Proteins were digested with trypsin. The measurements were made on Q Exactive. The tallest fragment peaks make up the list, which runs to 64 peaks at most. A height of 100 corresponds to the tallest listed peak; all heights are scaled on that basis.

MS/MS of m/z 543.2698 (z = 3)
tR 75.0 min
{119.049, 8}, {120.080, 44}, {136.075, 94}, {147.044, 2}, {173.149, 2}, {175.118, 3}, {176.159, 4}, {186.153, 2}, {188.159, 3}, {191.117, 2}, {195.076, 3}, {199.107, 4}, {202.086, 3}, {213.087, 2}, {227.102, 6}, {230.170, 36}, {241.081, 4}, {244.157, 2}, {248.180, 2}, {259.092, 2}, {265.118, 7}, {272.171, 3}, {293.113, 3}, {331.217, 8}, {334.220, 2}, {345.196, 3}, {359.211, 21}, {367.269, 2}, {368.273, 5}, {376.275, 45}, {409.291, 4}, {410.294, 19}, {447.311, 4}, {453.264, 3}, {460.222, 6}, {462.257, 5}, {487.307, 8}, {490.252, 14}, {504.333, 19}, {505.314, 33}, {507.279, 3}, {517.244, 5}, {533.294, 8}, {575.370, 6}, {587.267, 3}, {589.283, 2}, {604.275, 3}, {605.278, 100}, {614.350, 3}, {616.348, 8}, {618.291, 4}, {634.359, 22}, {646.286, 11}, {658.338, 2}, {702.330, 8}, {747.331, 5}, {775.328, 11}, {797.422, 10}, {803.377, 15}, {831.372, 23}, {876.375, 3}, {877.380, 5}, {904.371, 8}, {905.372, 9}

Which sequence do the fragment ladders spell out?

A precursor at m/z 543.2698 with charge 3+ means a neutral mass of 1626.788 Da.

Starting from water plus a proton (19.018), the y series reads from the C-terminus:
y1 376.275: +357.257 = K(+229.16)
y2 505.314: +129.039 = E
y3 634.359: +129.045 = E
y4 797.422: +163.063 = Y
From the final y ion to the full peptide (MH+): 830.37 = an unresolved gap

Series: b; read from: N-terminus; start: a proton (1.007):
b1 359.211: +358.204 = E with the terminal +229.16
b2 490.252: +131.041 = M
b3 605.278: +115.026 = D
b4 702.330: +97.052 = P
b5 831.372: +129.042 = E

With a calculated mass of 1626.785 Da, [TMT6plex]-EMDPEYEEK[TMT6plex] is the matched peptide.

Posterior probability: 99%
Peaks accounted for:
Imm-Y 136.075
PE-CO internal 199.107
DP internal 213.087
PE internal 227.102
cleaved tag 230.170
EE-H2O internal 241.081
y2-H2O++ 244.157
EE internal 259.092
EY-CO internal 265.118
EY internal 293.113
a1+ 331.217
b1+ 359.211
y1+ 376.275
a2+ 462.257
y2-H2O+ 487.307
b2+ 490.252
y2+ 505.314
b3-H2O+ 587.267
b3+ 605.278
y3-H2O+ 616.348
y3+ 634.359
b4+ 702.330
y4+ 797.422
a5+ 803.377
b5+ 831.372